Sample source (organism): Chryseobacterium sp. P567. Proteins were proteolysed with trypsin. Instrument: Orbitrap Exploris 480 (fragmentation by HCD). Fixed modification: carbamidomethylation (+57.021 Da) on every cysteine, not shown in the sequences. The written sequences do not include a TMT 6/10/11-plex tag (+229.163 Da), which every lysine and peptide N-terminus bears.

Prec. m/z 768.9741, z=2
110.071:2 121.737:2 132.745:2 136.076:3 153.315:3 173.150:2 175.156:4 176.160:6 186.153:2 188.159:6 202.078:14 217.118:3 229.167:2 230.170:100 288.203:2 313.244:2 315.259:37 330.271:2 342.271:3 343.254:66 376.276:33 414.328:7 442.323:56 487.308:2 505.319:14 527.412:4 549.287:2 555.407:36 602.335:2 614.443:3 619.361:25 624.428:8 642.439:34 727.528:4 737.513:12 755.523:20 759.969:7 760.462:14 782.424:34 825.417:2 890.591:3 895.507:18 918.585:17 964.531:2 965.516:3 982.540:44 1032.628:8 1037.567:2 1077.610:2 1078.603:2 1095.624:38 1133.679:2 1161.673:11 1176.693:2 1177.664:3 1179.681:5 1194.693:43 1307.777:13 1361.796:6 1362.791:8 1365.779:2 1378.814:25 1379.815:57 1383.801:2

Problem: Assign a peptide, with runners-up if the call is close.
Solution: IVLSLYNEK [99%]

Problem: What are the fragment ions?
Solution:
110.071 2 unknown
121.737 2 unknown
132.745 2 unknown
136.076 3 imm. Y
153.315 3 unknown
173.150 2 unknown
175.156 4 unknown
176.160 6 unknown
186.153 2 unknown
188.159 6 unknown
202.078 14 unknown
217.118 3 unknown
229.167 2 unknown
230.170 100 whole tag
288.203 2 unknown
313.244 2 unknown
315.259 37 a1+
330.271 2 unknown
342.271 3 unknown
343.254 66 b1+
376.276 33 y1+
414.328 7 a2+
442.323 56 b2+
487.308 2 y2-H2O+
505.319 14 y2+
527.412 4 a3+
549.287 2 unknown
555.407 36 b3+
602.335 2 y3-NH3+
614.443 3 a4+
619.361 25 y3+
624.428 8 b4-H2O+
642.439 34 b4+
727.528 4 a5+
737.513 12 b5-H2O+
755.523 20 b5+
759.969 7 prec-H2O++
760.462 14 prec-NH3++
782.424 34 y4+
825.417 2 unknown
890.591 3 a6+
895.507 18 y5+
918.585 17 b6+
964.531 2 y6-H2O+
965.516 3 y6-NH3+
982.540 44 y6+
1032.628 8 b7+
1037.567 2 unknown
1077.610 2 y7-H2O+
1078.603 2 y7-NH3+
1095.624 38 y7+
1133.679 2 a8+
1161.673 11 b8+
1176.693 2 y8-H2O+
1177.664 3 y8-NH3+
1179.681 5 unknown
1194.693 43 y8+
1307.777 13 unknown
1361.796 6 unknown
1362.791 8 unknown
1365.779 2 unknown
1378.814 25 unknown
1379.815 57 unknown
1383.801 2 unknown

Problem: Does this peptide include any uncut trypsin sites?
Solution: No, none.

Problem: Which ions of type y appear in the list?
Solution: y1, y2, y3, y4, y5, y6, y7 and y8.